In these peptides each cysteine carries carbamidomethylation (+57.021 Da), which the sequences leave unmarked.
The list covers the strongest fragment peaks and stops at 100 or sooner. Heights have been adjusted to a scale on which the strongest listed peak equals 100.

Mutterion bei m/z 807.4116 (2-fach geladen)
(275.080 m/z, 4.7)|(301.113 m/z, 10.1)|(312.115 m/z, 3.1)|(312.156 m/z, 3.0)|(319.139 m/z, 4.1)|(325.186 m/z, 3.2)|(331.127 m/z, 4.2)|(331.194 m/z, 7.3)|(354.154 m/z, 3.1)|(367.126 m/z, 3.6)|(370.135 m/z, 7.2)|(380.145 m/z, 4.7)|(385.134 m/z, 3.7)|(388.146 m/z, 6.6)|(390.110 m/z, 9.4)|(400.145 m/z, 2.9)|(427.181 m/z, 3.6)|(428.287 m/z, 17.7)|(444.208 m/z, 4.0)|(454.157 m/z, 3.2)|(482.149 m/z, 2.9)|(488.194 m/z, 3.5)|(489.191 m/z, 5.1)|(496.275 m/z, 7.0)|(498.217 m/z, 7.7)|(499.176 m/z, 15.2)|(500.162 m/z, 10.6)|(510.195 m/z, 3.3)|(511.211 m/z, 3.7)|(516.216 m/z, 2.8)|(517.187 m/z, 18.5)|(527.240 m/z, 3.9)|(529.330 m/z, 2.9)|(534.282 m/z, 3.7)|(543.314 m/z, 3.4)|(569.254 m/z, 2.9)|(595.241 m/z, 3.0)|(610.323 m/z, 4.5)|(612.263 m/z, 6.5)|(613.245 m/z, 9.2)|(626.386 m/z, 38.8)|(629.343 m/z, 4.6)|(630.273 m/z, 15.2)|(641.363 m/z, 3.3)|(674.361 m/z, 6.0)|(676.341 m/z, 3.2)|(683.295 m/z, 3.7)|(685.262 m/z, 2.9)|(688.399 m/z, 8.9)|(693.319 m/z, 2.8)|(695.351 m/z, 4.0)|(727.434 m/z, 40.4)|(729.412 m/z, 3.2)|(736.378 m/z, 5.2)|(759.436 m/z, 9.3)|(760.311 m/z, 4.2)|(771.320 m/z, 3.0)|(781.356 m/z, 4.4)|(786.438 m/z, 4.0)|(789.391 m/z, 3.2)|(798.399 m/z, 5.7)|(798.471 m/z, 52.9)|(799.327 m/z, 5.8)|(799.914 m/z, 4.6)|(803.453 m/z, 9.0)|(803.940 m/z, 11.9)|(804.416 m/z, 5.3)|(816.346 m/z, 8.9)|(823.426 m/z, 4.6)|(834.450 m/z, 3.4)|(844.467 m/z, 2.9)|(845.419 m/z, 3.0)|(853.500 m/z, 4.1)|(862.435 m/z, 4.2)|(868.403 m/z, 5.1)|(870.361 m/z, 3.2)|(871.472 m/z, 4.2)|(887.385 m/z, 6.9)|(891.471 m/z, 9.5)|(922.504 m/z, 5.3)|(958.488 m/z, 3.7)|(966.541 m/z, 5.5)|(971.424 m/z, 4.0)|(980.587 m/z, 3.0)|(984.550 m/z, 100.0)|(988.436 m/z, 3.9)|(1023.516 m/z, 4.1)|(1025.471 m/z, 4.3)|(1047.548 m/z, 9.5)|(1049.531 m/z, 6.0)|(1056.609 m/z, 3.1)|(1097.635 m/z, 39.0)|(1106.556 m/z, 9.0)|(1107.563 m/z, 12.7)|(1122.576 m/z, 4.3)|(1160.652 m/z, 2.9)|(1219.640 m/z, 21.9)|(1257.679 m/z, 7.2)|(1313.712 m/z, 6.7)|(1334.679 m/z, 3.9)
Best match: DANSEIWATPTPLAK
P(correct): 70%
Could also be: DANSELWATPTPLAK - 30%
Marked peaks (best match): 301.113 = b(3); 331.127 = int. NSE; 370.135 = b(4)-H2O; 388.146 = b(4); 428.287 = y(4); 444.208 = int. NSEI; 489.191 = a(5); 499.176 = b(5)-H2O; 500.162 = b(5)-NH3; 517.187 = b(5); 529.330 = y(5); 612.263 = b(6)-H2O; 613.245 = b(6)-NH3; 626.386 = y(6); 630.273 = b(6); 727.434 = y(7); 798.399 = p-H2O++; 798.471 = y(8); 799.327 = b(7)-NH3; 816.346 = b(7); 870.361 = b(8)-NH3; 887.385 = b(8); 966.541 = y(9)-H2O; 984.550 = y(9); 988.436 = b(9); 1097.635 = y(10); 1313.712 = y(12)
Probably mixed in: GFNWGSAGVSTSVWR [z=2] - 319.139 = b(3); 834.450 = y(7); 891.471 = y(8); 1049.531 = y(10); 1106.556 = y(11)

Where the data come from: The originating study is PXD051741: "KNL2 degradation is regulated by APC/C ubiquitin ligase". The sample was obtained from Arabidopsis thaliana. Recorded for this sample: extract: IgG bead affinity purification, in-gel tryptic digest. Proteolysis was carried out with trypsin. Recorded on maXis.